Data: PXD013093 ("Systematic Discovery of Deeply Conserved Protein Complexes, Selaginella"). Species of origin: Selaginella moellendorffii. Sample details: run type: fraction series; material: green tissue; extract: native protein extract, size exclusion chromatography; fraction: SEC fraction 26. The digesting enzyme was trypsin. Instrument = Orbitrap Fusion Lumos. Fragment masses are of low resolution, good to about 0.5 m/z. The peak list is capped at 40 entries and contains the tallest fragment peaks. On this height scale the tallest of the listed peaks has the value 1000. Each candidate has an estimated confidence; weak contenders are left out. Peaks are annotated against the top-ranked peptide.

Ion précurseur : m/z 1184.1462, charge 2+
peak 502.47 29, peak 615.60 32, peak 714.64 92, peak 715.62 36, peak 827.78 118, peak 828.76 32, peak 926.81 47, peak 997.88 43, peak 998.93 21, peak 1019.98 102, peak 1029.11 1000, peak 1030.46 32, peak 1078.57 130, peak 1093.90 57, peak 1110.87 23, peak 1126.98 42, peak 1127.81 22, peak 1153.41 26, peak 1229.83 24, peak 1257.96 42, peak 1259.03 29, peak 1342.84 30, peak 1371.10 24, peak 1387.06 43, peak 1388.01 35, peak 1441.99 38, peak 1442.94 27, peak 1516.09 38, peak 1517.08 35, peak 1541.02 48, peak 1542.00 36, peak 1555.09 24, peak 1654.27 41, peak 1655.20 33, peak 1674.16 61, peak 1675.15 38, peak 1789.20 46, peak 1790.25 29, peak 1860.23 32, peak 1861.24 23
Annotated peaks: 502.47 -> y4 | 615.60 -> y5 | 714.64 -> y6 | 715.62 -> y6+i | 827.78 -> y7 | 828.76 -> y7+i | 926.81 -> y8 | 997.88 -> y9 | 998.93 -> y9+i | 1019.98 -> y19-18^2 | 1078.57 -> y20^2 | 1110.87 -> b11 | 1126.98 -> y10 | 1127.81 -> y10+i | 1257.96 -> y11 | 1259.03 -> y11+i | 1342.84 -> a13 | 1371.10 -> b13 | 1387.06 -> y12 | 1388.01 -> y12+i | 1441.99 -> b14 | 1442.94 -> b14+i | 1516.09 -> y13 | 1517.08 -> y13+i | 1541.02 -> b15 | 1542.00 -> b15+i | 1654.27 -> b16 | 1655.20 -> b16+i | 1674.16 -> y15 | 1675.15 -> y15+i | 1789.20 -> y16 | 1790.25 -> y16+i | 1860.23 -> y17 | 1861.24 -> y17+i
Peptide call: VLVPVADGTEEMEAVIVIDVLR (confidence 99%)
Modified residues: none
Molecular formula: C105H179N25O34S
Theoretical neutral mass: 2366.2767 Da
Mass error: +0.5 ppm
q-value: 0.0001
Precursor neutral mass: 2366.278 Da
Residues the ladder does not order: V1-L2, V3-V5, G8-T9, D19-R22